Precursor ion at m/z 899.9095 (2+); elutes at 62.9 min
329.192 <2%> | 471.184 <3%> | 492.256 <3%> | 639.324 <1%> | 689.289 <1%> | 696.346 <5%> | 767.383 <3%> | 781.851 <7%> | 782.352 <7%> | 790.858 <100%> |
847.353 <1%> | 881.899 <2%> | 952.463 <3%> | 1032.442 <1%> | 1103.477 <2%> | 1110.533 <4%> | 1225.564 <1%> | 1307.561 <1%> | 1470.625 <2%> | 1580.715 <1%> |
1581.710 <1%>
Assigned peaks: 329.192 -> y3 | 492.256 -> y4 | 639.324 -> y5 | 696.346 -> y6 | 767.383 -> y7 | 952.463 -> y10 | 1110.533 -> y12 | 1225.564 -> y13 | 1580.715 -> y17 | 790.858 -> y17++ | 689.289 -> b7 | 847.353 -> b9 | 1032.442 -> b12 | 1103.477 -> b13 | 1307.561 -> b15 | 1470.625 -> b16 | 781.851 -> y17-H2O++ | 782.352 -> y17-NH3++ | 471.184 -> internal PGSND | 1581.710 -> y17 13C
Peptide: AFPGSNDGTGGAAGFYGPR
Reliability: 0.99
Theoretical neutral mass: 1797.8071 Da
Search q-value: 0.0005
Observed mass: 1797.804 Da
Stretches of unproven order: A1-F2, P3-N6, G8-T9, G10-A12, G17-R19

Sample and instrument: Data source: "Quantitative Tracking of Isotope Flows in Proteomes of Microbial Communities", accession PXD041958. Peptides were produced with trypsin as the protease. Fragmentation by CID; spectra measured on LTQ Orbitrap Velos.